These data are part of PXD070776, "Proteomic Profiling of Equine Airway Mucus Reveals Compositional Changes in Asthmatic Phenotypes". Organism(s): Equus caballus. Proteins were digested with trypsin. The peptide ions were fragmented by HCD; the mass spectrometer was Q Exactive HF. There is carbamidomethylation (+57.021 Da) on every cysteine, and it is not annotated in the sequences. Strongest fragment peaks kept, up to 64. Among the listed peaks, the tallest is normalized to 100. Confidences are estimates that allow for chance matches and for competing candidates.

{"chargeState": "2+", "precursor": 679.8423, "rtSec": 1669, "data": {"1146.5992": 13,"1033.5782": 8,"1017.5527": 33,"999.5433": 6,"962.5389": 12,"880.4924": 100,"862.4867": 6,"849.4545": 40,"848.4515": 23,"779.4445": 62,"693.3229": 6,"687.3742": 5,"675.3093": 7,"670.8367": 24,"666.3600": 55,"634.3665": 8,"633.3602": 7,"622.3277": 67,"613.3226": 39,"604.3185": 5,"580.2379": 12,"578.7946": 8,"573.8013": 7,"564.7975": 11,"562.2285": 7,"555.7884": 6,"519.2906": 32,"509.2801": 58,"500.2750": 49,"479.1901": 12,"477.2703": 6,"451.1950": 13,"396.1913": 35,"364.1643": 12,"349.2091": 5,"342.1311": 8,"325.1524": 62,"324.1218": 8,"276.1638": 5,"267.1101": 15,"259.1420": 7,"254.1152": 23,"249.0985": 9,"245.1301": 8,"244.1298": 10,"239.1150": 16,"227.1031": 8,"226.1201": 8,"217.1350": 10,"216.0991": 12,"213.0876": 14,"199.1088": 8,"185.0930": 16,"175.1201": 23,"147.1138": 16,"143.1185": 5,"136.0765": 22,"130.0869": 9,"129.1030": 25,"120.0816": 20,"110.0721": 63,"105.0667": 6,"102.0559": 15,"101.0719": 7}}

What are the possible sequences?
DPEHTLFGSVTR, 99%

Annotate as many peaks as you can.
102.0559 is imm(E), 110.0721 is imm(H), 120.0816 is imm(F), 175.1201 is y1, 185.0930 is a2, 199.1088 is int PE-CO, 213.0876 is b2, 226.1201 is int GSV-H2O, 227.1031 is int PE, 239.1150 is int HT, 244.1298 is int GSV, 249.0985 is int EH-H2O, 259.1420 is y2-NH3, 267.1101 is int EH, 324.1218 is b3-H2O, 342.1311 is b3, 364.1643 is int PEH, 451.1950 is a4, 479.1901 is b4, 500.2750 is y9-H2O^2+, 509.2801 is y9^2+, 519.2906 is y5, 562.2285 is b5-H2O, 564.7975 is y10-H2O^2+, 573.8013 is y10^2+, 580.2379 is b5, 613.3226 is y11-H2O^2+, 622.3277 is y11^2+, 666.3600 is y6, 670.8367 is p-H2O^2+, 675.3093 is b6-H2O, 693.3229 is b6, 779.4445 is y7, 862.4867 is y8-H2O, 880.4924 is y8, 999.5433 is y9-H2O, 1017.5527 is y9, 1146.5992 is y10

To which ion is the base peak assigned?
The signal at m/z 880.4924 corresponds to y8, namely the last 8 residues (TLFGSVTR), charge 1+.

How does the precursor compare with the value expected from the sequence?
The mass error is +5.5 ppm, as the calculated m/z is 679.8386.